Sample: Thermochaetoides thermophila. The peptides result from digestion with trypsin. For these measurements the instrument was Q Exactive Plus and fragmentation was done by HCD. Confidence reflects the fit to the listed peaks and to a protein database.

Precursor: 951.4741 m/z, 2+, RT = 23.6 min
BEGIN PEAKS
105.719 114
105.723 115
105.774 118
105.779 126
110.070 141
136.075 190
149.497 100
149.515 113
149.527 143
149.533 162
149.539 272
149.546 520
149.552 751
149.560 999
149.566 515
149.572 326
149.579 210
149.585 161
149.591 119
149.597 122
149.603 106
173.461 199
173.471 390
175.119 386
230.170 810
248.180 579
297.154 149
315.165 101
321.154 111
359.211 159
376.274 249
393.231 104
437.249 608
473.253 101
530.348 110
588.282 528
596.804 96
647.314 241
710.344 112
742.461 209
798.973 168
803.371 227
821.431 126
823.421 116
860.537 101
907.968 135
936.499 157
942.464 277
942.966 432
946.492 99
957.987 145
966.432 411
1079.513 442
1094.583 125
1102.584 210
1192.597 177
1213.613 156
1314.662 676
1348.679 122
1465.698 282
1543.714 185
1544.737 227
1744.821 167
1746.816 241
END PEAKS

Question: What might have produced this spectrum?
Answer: [TMT6plex]-ENDTGGYLISADVYR (99%)

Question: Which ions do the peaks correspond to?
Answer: 175.119 = y1 +R, 437.249 = y3 +VY, 710.344 = y6 +SAD, 823.421 = y7 +I, 1213.613 = y11, 1314.662 = y12 +T, 359.211 = b1 +[TMT6plex]-E, 473.253 = b2 +N, 588.282 = b3 +D, 803.371 = b6 +TGG, 966.432 = b7 +Y, 1079.513 = b8 +L, 1192.597 = b9 +I, 1465.698 = b12 +SAD, 321.154 = y2-NH3, 942.464 = precursor-H2O++, 942.966 = precursor-NH3++, 136.075 = imm Y, 230.170 = intact tag